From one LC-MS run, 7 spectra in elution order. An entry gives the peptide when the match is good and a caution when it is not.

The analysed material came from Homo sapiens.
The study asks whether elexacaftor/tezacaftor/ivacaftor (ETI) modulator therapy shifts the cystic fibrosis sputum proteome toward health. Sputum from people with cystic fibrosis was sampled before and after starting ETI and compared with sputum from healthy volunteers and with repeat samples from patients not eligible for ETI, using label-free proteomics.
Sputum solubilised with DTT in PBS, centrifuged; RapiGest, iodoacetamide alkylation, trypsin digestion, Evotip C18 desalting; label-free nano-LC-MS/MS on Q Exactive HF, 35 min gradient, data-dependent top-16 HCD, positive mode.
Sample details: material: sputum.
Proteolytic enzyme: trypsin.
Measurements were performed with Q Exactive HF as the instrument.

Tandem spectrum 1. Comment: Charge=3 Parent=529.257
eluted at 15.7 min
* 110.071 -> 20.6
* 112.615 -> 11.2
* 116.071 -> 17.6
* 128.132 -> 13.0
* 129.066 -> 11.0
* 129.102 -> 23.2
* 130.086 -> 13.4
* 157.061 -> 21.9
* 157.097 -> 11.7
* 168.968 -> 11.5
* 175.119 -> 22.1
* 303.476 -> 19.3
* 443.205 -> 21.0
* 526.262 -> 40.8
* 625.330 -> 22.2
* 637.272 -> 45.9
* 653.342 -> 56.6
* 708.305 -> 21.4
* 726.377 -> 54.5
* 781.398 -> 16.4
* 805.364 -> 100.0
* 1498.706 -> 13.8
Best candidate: KPC(+57.02)GPIQPATC(+57.02)NSR
Assignment confidence: 0.90
Formula: C64H108N22O21S2
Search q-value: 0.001
Taxon: Homo sapiens
Precursor neutral mass: 1584.749 Da
Peptide ends: one end was not made by the enzyme
Residues the ladder does not order: K1-G4, P5-I6, T10-S13
Peak identities:
175.12 → y1
443.21 → b4
637.27 → y5
653.34 → b6
708.31 → y6
781.40 → b7
805.36 → y7

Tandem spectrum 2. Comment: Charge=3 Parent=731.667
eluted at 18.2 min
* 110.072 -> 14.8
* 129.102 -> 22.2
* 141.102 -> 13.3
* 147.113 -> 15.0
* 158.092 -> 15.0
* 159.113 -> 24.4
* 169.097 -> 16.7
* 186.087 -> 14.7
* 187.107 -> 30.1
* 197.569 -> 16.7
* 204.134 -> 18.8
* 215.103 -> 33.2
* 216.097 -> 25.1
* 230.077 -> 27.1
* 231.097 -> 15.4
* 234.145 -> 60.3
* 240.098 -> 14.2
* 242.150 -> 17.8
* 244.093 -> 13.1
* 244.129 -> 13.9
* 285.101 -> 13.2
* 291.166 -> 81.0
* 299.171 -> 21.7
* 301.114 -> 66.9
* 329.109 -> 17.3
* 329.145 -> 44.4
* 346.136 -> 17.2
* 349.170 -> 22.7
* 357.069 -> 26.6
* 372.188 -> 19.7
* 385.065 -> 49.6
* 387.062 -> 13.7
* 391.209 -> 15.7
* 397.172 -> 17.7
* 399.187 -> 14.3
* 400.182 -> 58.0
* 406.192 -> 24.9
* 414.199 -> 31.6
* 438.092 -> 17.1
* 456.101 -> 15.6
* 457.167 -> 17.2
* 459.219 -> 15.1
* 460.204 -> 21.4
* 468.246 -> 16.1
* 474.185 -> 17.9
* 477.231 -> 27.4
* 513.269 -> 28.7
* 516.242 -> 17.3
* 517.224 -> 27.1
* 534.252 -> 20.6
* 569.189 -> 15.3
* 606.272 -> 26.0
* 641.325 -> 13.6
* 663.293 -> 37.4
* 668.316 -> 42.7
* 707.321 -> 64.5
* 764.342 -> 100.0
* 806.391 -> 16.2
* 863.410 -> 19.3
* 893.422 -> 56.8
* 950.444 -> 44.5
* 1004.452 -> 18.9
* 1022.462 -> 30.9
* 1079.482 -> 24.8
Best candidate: VDNALQSGNSQESVTEQD(+57.02)SK
Assignment confidence: 0.20
Alternative assignments: VDNALQSGNSQESVTE(+57.02)QDSK [0.20]; VDNALQSGNSQE(+57.02)SVTEQDSK [0.15]
Precursor neutral mass: 2191.979 Da
Peak identities (best match):
129.10 → y1-18
147.11 → y1
187.11 → a2
215.10 → b2
234.15 → y2
299.17 → internal-NAL
301.11 → internal-DNA
329.15 → b3
346.14 → internal-SGNS
372.19 → a4
400.18 → b4
406.19 → y3
414.20 → internal-DNAL
513.27 → b5
516.24 → y4-18
517.22 → y4-17
534.25 → y4
641.33 → b6
663.29 → y5
764.34 → y6
863.41 → y7
950.44 → y8
1079.48 → y9

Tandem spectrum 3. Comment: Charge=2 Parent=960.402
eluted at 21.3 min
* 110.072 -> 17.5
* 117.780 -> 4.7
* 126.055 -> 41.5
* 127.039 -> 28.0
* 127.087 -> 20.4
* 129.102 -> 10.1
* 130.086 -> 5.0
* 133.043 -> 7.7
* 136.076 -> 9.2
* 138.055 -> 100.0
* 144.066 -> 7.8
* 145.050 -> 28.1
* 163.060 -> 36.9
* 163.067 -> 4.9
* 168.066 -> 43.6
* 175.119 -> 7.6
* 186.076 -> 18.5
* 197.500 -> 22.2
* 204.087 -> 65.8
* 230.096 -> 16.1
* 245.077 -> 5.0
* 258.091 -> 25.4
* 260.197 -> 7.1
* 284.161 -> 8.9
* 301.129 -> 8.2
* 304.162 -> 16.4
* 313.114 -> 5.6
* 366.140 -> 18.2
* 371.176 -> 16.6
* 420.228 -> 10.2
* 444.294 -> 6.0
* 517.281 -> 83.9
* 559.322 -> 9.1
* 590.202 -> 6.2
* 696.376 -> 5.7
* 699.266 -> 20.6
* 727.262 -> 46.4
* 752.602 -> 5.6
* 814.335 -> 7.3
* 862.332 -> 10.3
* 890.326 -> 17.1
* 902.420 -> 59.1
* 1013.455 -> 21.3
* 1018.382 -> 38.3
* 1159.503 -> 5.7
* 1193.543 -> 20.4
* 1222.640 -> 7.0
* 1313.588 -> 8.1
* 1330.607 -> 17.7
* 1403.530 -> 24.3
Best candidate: GGC(+57.02)EWHYQPC(+57.02)GAPC(+57.02)LK
Assignment confidence: 0.90
Formula: C82H118N24O24S3
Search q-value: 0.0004
Taxon: Homo sapiens
Precursor neutral mass: 1918.789 Da
Peptide ends: one end was not made by the enzyme
Residues the ladder does not order: G1-W5, P9-A12, L15-K16
Peak identities:
110.07 → H immonium
129.10 → y1-18
130.09 → y1-17
133.04 → C(cam) immonium
136.08 → Y immonium
260.20 → y2
371.18 → internal-PC(+57.02)L
420.23 → y3
517.28 → y4
590.20 → b5
699.27 → a6
727.26 → b6
862.33 → a7
890.33 → b7
902.42 → y8
1013.46 → y9-17
1018.38 → b8
1193.54 → y10
1313.59 → y11-17
1330.61 → y11
1403.53 → b12

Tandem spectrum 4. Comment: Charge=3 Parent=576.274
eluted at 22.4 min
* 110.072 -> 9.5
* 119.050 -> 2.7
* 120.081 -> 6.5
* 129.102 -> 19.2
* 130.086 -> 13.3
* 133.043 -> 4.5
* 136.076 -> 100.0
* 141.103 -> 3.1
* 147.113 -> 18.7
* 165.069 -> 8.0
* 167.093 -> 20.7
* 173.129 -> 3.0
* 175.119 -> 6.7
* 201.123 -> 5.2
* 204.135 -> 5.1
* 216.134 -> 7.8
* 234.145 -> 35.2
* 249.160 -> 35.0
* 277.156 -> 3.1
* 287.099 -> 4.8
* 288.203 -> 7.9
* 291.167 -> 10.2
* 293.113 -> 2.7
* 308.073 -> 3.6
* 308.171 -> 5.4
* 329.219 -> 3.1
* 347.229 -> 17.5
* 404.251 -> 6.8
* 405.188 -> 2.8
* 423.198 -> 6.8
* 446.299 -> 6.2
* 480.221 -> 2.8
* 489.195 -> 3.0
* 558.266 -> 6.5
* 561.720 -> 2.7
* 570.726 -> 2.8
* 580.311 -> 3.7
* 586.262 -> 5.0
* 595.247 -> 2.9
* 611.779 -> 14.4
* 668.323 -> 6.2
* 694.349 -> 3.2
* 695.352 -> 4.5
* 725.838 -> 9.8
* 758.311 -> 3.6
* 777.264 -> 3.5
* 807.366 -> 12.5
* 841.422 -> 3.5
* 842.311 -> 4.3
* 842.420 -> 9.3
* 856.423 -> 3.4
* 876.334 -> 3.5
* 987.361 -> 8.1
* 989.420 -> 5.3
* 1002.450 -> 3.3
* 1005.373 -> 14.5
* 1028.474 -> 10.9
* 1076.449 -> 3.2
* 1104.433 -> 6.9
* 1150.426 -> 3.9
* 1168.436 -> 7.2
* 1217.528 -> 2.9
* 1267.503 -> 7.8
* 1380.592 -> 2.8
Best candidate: LYDLH(+57.02)GDC(+57.02)SYVLSK
Assignment confidence: 0.70
Precursor neutral mass: 1725.800 Da
Peak identities:
110.07 → H immonium
129.10 → y1-18
130.09 → y1-17
133.04 → C(cam) immonium
136.08 → Y immonium
147.11 → y1
173.13 → internal-LS-28
201.12 → internal-LS
216.13 → y2-18
234.15 → y2
249.16 → a2
277.16 → b2
308.17 → internal-LH(+57.02)
329.22 → y3-18
347.23 → y3
423.20 → internal-DLH(+57.02)
446.30 → y4
480.22 → internal-DLH(+57.02)G
586.26 → internal-YDLH(+57.02)
611.78 → y10^2
668.32 → y11^2
725.84 → y12^2
807.37 → y13^2
856.42 → y7
1028.47 → y9
1380.59 → b11

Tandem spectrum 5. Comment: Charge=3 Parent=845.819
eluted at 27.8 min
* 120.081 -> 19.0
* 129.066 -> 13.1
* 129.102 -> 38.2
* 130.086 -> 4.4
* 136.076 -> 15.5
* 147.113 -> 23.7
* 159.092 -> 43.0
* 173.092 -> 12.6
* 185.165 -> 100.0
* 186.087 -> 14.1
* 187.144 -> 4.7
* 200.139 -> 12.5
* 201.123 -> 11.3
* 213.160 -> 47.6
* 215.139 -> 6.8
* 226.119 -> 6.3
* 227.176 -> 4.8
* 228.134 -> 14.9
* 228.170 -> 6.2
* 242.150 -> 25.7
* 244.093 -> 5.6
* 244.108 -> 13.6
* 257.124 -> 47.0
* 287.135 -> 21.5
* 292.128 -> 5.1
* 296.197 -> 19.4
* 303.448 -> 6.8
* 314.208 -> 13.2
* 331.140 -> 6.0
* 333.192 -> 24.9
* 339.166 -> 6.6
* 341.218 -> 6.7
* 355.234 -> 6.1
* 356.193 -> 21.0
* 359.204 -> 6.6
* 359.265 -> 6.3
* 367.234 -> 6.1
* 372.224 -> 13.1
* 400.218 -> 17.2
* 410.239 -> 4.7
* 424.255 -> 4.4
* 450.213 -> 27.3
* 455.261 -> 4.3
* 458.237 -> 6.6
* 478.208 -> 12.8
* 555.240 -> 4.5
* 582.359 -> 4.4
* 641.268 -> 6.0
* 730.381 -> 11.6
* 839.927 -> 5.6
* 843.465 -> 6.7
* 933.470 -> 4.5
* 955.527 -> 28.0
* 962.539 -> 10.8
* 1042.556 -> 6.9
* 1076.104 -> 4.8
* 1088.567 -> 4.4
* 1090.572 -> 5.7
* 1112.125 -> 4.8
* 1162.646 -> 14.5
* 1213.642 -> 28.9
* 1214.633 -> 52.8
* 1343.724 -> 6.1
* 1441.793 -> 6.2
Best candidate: VITANILQLQVKPSANDQ(+0.98)ELLVK
Assignment confidence: 0.40
Alternative assignments: VITANILQLQVKPSAN(+0.98)DQELLVK [0.35]
Precursor neutral mass: 2534.435 Da
Peak identities (best match):
129.10 → y1-18
130.09 → y1-17
147.11 → y1
185.17 → a2
213.16 → b2
228.17 → y2-18
287.14 → internal-TAN
296.20 → b3-18
314.21 → b3
341.22 → internal-NIL
355.23 → internal-ILQ
359.27 → y3
367.23 → b4-18
400.22 → internal-ITAN
962.54 → y17^2
1076.10 → y19^2
1214.63 → y11
1441.79 → y13

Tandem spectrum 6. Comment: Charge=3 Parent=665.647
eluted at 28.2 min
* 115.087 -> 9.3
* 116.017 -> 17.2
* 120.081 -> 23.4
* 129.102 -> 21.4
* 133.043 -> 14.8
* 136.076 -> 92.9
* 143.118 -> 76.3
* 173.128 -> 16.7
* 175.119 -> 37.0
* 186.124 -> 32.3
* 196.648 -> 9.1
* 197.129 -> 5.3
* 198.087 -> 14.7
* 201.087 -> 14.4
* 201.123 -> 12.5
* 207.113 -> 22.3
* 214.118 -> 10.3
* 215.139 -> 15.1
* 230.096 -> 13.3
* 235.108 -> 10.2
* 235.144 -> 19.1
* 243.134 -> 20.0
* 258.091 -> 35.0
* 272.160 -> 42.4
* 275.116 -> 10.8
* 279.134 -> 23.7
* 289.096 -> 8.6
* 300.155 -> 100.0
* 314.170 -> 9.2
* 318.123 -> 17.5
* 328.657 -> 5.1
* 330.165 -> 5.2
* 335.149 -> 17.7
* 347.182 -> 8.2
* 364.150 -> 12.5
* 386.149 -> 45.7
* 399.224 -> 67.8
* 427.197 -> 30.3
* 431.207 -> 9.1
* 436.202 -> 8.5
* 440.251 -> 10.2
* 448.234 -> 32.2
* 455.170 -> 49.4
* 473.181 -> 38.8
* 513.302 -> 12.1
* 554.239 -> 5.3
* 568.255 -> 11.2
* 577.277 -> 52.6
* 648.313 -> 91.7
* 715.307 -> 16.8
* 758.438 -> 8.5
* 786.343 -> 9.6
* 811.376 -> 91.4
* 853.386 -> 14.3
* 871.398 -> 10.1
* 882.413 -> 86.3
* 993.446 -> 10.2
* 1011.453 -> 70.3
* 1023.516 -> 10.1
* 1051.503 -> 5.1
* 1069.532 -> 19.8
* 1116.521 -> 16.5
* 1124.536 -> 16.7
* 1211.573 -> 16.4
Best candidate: (+57.02)-LEVPC(+57.02)QSLEAYAELC(+57.02)R
Assignment confidence: 0.60
Alternative assignments: LE(+57.02)VPC(+57.02)QSLEAYAELC(+57.02)R [0.10]
Precursor neutral mass: 1993.919 Da
Peak identities (best match):
133.04 → C(cam) immonium
136.08 → Y immonium
143.12 → a1
173.13 → internal-SL-28
175.12 → y1
197.13 → internal-VP
201.09 → internal-EA
201.12 → internal-SL
207.11 → internal-AY-28
215.14 → internal-LE-28
230.10 → internal-PC(+57.02)-28
235.11 → internal-AY
243.13 → internal-LE
258.09 → internal-PC(+57.02)
272.16 → a2
289.10 → internal-C(+57.02)Q
300.16 → b2
314.17 → internal-LEA
318.12 → y2-17
330.17 → internal-SLE
335.15 → y2
364.15 → internal-EAY
386.15 → internal-PC(+57.02)Q
399.22 → b3
431.21 → y3-17
448.23 → y3
473.18 → internal-PC(+57.02)QS
577.28 → y4
648.31 → y5
715.31 → internal-PC(+57.02)QSLE
811.38 → y6
853.39 → b7-18
871.40 → b7
882.41 → y7
993.45 → y8-18
1011.45 → y8
1124.54 → y9
1211.57 → y10

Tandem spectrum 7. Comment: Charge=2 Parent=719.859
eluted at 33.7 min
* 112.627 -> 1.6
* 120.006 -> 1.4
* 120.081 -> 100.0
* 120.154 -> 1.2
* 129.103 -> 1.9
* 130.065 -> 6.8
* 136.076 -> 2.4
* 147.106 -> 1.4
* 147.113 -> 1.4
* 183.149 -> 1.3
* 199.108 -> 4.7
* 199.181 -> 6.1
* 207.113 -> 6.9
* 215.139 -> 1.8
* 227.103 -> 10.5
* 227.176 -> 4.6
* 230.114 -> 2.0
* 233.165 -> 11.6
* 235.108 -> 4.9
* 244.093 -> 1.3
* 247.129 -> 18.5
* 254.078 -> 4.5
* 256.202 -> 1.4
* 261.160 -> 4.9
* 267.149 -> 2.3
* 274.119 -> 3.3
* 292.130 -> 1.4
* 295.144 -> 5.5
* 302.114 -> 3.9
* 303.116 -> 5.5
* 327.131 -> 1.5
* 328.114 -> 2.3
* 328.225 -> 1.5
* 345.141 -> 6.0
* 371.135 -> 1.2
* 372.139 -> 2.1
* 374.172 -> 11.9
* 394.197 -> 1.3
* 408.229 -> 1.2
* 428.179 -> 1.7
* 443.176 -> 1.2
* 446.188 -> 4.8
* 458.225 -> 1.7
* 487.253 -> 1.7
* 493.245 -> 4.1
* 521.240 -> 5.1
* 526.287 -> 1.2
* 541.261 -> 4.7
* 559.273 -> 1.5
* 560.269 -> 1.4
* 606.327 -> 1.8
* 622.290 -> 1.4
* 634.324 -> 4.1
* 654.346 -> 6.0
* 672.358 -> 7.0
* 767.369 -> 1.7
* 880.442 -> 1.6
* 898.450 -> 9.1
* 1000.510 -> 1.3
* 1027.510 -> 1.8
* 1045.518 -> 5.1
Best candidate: ILTQDTPEFFID
Assignment confidence: 0.99
Formula: C67H99N13O22
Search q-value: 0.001
Taxon: Homo sapiens
Precursor neutral mass: 1437.703 Da
Peptide ends: one end was not made by the enzyme
Residues the ladder does not order: Q4-T6, P7-E8, I11-D12
Peak identities:
120.08 → F immonium
199.11 → internal-TP
199.18 → a2
215.14 → internal-LT
227.10 → internal-PE
227.18 → b2
230.11 → internal-TQ
233.17 → internal-FI-28
244.09 → internal-QD
247.13 → y2
261.16 → internal-FI
267.15 → internal-FF-28
295.14 → internal-FF
327.13 → internal-TQD-18
328.23 → b3
345.14 → internal-TQD
374.17 → internal-PEF
394.20 → y3
408.23 → internal-FFI
443.18 → internal-DTPE
446.19 → internal-TQDT
458.23 → internal-LTQD
521.24 → internal-PEFF
541.26 → y4
634.32 → internal-PEFFI
654.35 → b6-18
672.36 → b6
767.37 → y6
880.44 → b8-18
898.45 → b8
1027.51 → b9-18
1045.52 → b9